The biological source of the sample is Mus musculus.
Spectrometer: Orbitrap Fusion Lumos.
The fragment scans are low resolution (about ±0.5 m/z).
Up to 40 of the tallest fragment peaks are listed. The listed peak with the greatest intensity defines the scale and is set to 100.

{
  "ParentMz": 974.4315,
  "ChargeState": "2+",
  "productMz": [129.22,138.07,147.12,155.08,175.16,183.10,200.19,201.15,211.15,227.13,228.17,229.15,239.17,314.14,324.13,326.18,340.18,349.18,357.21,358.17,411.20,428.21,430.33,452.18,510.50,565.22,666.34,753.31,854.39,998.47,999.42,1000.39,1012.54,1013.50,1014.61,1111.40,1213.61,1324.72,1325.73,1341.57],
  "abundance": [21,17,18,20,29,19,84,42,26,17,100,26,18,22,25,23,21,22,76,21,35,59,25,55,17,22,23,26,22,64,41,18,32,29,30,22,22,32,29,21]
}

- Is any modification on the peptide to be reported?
  Yes. Mods: phosphorylation on T7.

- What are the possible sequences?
  - NLEAVET(+79.97)LGSTSTICSDK - confident

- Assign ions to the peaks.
  147.12 -> y1+, 200.19 -> a2+, 211.15 -> b2-NH3+, 228.17 -> b2+, 340.18 -> b3-NH3+, 349.18 -> y3+, 357.21 -> b3+, 358.17 -> b3+ isotope, 411.20 -> b4-NH3+, 428.21 -> b4+, 452.18 -> y4+, 565.22 -> y5+, 666.34 -> y6+, 753.31 -> y7+, 854.39 -> y8+, 998.47 -> y10+, 999.42 -> y10+ isotope, 1111.40 -> y11+

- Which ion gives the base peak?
  m/z 228.17 represents b2+, namely the first 2 residues (NL), charge 1+.

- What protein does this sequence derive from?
  Sodium/potassium-transporting ATPase subunit alpha-1 (Atp1a1, Q8VDN2), residues 360 to 377; the same sequence is also encoded elsewhere (other genes: 3).

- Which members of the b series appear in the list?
  b2, b3 and b4.

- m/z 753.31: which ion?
  At m/z 753.31: y7+, corresponding to the last 7 residues (STICSDK), charge 1+.